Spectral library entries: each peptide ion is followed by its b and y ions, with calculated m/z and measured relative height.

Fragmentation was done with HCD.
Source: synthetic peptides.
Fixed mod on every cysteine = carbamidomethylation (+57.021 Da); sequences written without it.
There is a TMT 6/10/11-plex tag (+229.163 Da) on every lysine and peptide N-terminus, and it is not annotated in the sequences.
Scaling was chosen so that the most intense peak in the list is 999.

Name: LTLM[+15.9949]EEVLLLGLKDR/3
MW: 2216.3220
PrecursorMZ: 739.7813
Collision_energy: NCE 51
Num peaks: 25
175.119 859 y1
290.146 90 y2
343.254 799 b1
380.748 10 y4^2
409.258 30 y5^2
444.302 999 b2
465.800 40 y6^2
522.342 30 y7^2
557.386 909 b3
578.884 30 y8^2
628.419 20 y9^2
647.404 60 y3
692.940 10 y10^2
704.421 150 b4
757.461 190 y11^2
760.488 50 y4
817.509 250 y5
833.464 130 b5
930.593 220 y6
962.507 90 b6
1043.677 180 y7
1061.575 10 b7
1156.761 120 y8
1255.830 50 y9
1513.915 20 y11

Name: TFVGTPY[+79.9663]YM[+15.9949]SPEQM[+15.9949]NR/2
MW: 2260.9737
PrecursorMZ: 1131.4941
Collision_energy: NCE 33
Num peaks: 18
175.119 160 y1
289.162 130 y2
331.218 549 b1
436.197 50 y3
478.286 809 b2
564.256 180 y4
577.355 989 b3
634.376 440 b4
735.424 999 b5
764.286 30 y11^2
790.351 190 y6
877.383 130 y7
1075.506 70 b7
1238.570 30 b8
1385.605 40 b9
1472.637 30 b10
1527.564 100 y11
1685.634 80 y13

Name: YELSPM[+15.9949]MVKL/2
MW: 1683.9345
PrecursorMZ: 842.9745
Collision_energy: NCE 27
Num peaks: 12
393.234 416 b1
489.360 416 y2
522.276 583 b2
635.360 583 b3
719.469 83 y4
722.392 999 b4
777.427 833 b9^2
963.557 666 y6
1050.589 416 y7
1163.673 166 y8
1196.589 166 b8
1292.716 166 y9

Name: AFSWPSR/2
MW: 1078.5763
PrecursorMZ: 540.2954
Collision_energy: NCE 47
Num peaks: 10
175.119 955 y1
262.151 44 y2
301.207 768 b1
359.204 406 y3
448.276 702 b2
535.308 999 b3
545.283 99 y4
632.315 88 y5
721.387 110 b4
779.383 66 y6

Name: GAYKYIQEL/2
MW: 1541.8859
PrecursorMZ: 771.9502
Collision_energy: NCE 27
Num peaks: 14
132.102 20 y1
287.192 40 b1
358.229 60 b2
389.203 60 y3
439.779 90 b4^2
521.310 160 b5^2
577.852 500 b6^2
641.882 719 b7^2
706.403 999 b8^2
878.550 30 b4
1022.608 30 y6
1154.697 80 b6
1185.672 30 y7
1256.709 30 y8

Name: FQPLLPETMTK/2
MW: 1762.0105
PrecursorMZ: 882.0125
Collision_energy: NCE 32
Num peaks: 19
376.276 200 y1
377.239 450 b1
468.257 30 y6^2
505.297 919 b2
602.350 70 b3
608.364 90 y3
629.868 10 y9^2
709.412 160 y4
715.434 390 b4
828.518 519 b5
838.454 30 y5
935.507 999 y6
1048.591 160 y7
1054.613 40 b7
1155.661 30 b8
1161.675 50 y8
1258.728 460 y9
1286.702 10 b9
1386.786 50 y10

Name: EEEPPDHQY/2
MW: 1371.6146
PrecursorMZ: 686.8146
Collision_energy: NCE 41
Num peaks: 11
182.081 50 y1
310.140 140 y2
359.213 150 b1
447.199 90 y3
488.255 340 b2
532.248 120 b7^2
617.298 999 b3
714.351 160 b4
756.331 70 y6
926.430 889 b6
1063.489 50 b7

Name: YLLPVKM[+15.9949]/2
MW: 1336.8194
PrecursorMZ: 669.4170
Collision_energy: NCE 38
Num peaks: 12
360.220 20 y4^2
393.234 659 b1
506.318 839 b2
523.311 50 y2
586.894 210 b6^2
619.402 999 b3
622.380 10 y3
716.454 30 b4
719.432 230 y4
815.523 90 b5
832.516 60 y5
945.600 40 y6

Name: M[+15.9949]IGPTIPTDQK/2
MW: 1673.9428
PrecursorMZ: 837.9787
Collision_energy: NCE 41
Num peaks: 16
376.276 300 y1
377.206 340 b1
409.234 20 y5^2
490.290 50 b2
504.334 799 y2
547.311 50 b3
619.361 190 y3
720.409 70 y4
745.412 50 b5
817.462 999 y5
858.496 10 b6
930.546 100 y6
1031.593 20 y7
1128.646 60 y8
1185.668 80 y9
1298.752 20 y10

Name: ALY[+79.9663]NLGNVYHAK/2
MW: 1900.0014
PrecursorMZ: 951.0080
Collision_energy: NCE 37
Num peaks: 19
301.207 749 b1
376.276 999 y1
414.291 380 b2
447.313 899 y2
584.372 689 y3
657.321 210 b3
744.366 70 y10^2
747.435 480 y4
771.364 370 b4
846.503 100 y5
884.448 270 b5
941.469 110 b6
960.546 90 y6
1017.568 280 y7
1055.512 220 b7
1130.652 100 y8
1154.581 180 b8
1317.644 100 b9
1454.703 130 b10

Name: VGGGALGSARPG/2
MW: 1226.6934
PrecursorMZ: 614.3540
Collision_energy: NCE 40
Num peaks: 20
173.092 619 y2
329.193 70 y3
329.239 420 b1
386.260 120 b2
400.230 40 y4
443.282 70 b3
487.262 30 y5
500.303 140 b4
528.312 999 b10^2
544.284 100 y6
571.340 569 b5
576.838 60 b11^2
657.368 60 y7
684.424 280 b6
728.405 40 y8
741.446 220 b7
785.426 60 y9
828.478 220 b8
842.448 150 y10
899.469 939 y11

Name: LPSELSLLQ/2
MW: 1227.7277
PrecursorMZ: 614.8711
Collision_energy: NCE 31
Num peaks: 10
147.076 629 y1
260.160 370 y2
343.254 170 b1
373.245 10 y3
527.339 50 b3
656.382 490 b4
769.466 270 b5
856.498 999 b6
969.582 949 b7
1082.666 390 b8

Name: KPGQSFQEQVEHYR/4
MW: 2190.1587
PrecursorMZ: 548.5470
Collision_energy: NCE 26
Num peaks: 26
175.119 100 y1
238.124 100 y3^2
294.218 250 b1^2
302.646 50 y4^2
338.182 150 y2
352.180 100 y5^2
416.209 100 y6^2
435.284 250 b4^2
475.241 300 y3
478.800 749 b5^2
480.730 100 y7^2
552.334 999 b6^2
587.428 50 b1
604.284 699 y4
616.364 899 b7^2
618.669 150 b12^3
673.023 50 b13^3
680.885 799 b8^2
703.352 549 y5
744.914 649 b9^2
794.448 100 b10^2
802.876 100 y13^2
831.411 250 y6
858.970 150 b11^2
960.453 200 y7
1088.512 50 y8

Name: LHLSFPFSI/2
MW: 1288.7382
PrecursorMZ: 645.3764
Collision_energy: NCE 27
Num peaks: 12
219.134 150 y2
414.252 260 b5^2
462.779 440 b6^2
463.255 669 y4
480.313 90 b2
536.313 470 b7^2
579.829 440 b8^2
593.397 120 b3
610.324 80 y5
680.429 310 b4
827.498 999 b5
1071.619 110 b7